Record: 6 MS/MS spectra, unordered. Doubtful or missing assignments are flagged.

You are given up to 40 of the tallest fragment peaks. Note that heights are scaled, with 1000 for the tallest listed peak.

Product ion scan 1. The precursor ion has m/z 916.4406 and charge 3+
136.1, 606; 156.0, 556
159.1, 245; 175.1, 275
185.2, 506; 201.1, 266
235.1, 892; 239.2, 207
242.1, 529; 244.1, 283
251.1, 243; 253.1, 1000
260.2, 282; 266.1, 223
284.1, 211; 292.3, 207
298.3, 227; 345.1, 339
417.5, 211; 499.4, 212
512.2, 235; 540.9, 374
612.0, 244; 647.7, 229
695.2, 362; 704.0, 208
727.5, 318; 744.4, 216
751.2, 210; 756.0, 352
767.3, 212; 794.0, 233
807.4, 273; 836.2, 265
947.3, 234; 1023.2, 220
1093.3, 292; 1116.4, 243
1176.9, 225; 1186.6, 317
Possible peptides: no peptide assigned
Neutral mass: 2746.300 Da

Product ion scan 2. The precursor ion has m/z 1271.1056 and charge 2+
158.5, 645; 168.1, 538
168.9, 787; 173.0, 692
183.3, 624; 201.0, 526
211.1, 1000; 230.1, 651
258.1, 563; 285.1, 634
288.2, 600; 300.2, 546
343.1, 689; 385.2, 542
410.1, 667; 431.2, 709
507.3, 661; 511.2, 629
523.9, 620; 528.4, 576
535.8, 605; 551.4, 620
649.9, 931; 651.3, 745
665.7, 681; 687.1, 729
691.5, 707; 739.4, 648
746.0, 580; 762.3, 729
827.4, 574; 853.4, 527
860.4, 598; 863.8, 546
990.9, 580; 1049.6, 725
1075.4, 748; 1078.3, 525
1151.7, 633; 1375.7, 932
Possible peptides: no confident match
Neutral mass: 2540.197 Da

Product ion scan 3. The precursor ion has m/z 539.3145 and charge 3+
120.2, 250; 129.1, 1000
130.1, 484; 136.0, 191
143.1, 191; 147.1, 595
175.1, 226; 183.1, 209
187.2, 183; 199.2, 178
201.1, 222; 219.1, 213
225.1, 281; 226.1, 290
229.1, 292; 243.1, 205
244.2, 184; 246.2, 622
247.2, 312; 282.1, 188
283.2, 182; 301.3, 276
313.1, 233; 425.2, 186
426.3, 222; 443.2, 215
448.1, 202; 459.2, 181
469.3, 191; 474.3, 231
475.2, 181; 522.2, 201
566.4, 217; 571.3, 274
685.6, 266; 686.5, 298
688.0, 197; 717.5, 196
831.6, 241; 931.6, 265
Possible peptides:
- K(ac)RFPEPGPVPKPPK, 0.85
- (ac)-KRFPEPGPVPKPPK, 0.10
Monoisotopic mass: 1614.9246 Da
Intensity explained: 34%
Neutral mass: 1614.922 Da
Marked peaks, taking the likeliest candidate: 147.1 (y1 +K) | 469.3 (y4 +KPP) | 566.4 (y5 +P) | 459.2 (y9^2+) | 474.3 (b3 +K(ac)RF) | 571.3 (b4 +P) | 426.3 (b11^3+) | 129.1 (y1-H2O) | 226.1 (y2-H2O) | 143.1 (a1) | 120.2 (imm F)

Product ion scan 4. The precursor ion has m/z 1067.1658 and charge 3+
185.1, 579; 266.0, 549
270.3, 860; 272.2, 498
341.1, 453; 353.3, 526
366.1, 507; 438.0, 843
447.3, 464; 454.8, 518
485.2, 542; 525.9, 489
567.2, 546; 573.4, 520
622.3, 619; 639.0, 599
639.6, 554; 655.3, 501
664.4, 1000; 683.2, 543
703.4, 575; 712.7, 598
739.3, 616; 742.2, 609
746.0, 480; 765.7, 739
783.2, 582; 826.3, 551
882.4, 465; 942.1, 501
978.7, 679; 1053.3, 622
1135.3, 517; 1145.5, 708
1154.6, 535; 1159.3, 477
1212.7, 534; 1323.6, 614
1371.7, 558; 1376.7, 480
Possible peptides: no peptide assigned
Neutral mass: 3198.476 Da

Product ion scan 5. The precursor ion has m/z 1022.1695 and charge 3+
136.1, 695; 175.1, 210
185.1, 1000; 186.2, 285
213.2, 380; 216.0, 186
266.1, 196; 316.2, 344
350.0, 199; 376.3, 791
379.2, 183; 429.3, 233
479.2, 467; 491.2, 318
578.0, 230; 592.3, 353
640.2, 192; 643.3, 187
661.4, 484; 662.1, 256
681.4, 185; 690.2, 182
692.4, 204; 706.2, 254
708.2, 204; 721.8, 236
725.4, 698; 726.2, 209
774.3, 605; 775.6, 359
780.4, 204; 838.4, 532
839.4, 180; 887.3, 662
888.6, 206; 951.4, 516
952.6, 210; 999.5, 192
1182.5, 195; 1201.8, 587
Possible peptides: unassigned
Neutral mass: 3063.487 Da

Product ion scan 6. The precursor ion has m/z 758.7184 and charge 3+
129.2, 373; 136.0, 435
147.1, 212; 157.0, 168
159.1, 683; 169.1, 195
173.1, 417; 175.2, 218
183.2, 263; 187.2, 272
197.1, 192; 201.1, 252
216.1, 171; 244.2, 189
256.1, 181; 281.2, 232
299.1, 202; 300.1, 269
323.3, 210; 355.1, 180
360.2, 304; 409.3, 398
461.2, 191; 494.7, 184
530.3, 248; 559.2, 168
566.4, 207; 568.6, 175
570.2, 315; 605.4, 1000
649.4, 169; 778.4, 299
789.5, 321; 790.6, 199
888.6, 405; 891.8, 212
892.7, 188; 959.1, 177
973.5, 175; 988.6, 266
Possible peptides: no peptide assigned
Neutral mass: 2273.133 Da

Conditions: The specimen is from Mus musculus. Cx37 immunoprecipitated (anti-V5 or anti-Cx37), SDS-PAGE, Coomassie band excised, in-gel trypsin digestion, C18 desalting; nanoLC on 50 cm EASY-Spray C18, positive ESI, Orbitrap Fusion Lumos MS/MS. Spectra were acquired on Orbitrap Fusion Lumos. The fragment scans are low resolution (about ±0.5 m/z).